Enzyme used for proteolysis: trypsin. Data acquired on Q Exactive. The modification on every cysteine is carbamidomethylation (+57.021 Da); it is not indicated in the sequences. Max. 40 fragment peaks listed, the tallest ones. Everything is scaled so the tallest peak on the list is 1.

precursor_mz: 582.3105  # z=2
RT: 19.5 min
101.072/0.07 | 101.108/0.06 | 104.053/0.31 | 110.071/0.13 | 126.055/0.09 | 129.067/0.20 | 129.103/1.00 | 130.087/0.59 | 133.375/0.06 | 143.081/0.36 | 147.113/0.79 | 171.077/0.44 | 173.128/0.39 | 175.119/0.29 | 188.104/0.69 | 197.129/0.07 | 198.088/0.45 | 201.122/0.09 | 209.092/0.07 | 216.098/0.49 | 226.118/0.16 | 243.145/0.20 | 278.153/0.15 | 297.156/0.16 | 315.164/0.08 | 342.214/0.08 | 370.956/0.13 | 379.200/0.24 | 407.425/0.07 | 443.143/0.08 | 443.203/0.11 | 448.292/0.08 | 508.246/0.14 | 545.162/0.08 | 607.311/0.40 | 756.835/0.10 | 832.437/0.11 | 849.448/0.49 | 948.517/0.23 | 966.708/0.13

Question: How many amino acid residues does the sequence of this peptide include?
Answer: It contains 10 residues.

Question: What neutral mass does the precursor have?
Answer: Applying (m/z − 1.00728) × 2 yields 1162.606 Da.

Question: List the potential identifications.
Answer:
* NTVNKVETMK (prob. 0.99)

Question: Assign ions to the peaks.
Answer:
* 101.108 = imm(K)
* 104.053 = imm(M)
* 129.103 = y_1-H2O+
* 130.087 = y_1-NH3+
* 147.113 = y_1+
* 173.128 = internal TV-CO
* 188.104 = a_2+
* 198.088 = b_2-H2O+
* 201.122 = internal TV
* 216.098 = b_2+
* 243.145 = internal NK
* 278.153 = y_2+
* 297.156 = b_3-H2O+
* 315.164 = b_3+
* 342.214 = internal VNK
* 379.200 = y_3+
* 508.246 = y_4+
* 607.311 = y_5+
* 849.448 = y_7+
* 948.517 = y_8+

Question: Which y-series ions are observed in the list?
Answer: y1, y2, y3, y4, y5, y7 and y8.

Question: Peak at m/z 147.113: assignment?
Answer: It is y_1+ at m/z 147.113: the last residue (K), charge 1+.

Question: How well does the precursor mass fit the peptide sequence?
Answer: Since the calculated m/z is 582.3081, the error works out to +4.2 ppm.

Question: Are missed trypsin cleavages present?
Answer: 1 skipped, after K5.